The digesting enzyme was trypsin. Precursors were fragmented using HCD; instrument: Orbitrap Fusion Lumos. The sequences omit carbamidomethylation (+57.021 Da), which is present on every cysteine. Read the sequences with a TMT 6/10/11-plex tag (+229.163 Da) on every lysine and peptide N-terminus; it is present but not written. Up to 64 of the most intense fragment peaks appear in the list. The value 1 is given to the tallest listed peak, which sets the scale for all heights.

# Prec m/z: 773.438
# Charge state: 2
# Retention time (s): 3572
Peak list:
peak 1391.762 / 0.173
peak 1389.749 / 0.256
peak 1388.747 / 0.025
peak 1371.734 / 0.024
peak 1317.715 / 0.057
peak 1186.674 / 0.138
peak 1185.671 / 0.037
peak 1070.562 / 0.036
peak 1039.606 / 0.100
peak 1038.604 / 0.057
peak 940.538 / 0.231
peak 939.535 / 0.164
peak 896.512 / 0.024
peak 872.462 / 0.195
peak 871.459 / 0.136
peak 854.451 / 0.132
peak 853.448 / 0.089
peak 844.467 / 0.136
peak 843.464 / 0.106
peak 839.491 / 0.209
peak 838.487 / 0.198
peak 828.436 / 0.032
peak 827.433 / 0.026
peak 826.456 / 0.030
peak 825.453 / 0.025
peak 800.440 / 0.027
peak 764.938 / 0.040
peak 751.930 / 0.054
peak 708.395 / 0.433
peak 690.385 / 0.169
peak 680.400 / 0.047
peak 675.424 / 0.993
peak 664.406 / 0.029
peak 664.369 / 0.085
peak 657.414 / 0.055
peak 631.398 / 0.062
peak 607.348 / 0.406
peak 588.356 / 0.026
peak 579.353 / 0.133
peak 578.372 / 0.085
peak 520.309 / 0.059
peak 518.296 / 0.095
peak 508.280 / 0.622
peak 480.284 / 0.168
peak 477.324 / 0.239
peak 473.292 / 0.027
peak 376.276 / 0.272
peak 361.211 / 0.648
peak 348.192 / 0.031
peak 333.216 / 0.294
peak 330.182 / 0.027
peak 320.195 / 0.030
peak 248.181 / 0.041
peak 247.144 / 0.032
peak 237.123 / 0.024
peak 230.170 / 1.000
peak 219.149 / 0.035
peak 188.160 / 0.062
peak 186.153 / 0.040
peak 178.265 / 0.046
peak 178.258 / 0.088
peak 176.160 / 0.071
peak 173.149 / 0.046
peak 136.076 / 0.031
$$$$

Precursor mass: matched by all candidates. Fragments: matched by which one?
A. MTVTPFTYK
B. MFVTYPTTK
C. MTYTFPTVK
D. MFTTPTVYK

B fits best.

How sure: firm
Matched peaks:
376.28: y1
477.32: y2
578.37: y3
675.42: y4
838.49: y5
939.54: y6
1038.60: y7
1185.67: y8
361.21: b1
508.28: b2
607.35: b3
708.40: b4
871.46: b5
657.41: y4-H2O
690.39: b4-H2O
853.45: b5-H2O
333.22: a1
480.28: a2
579.35: a3
680.40: a4
843.46: a5
219.15: int(FV-CO)
247.14: int(FV)
330.18: int(FVT-H2O)
348.19: int(FVT)
136.08: imm Y
230.17: intact tag
839.49: y5 isotope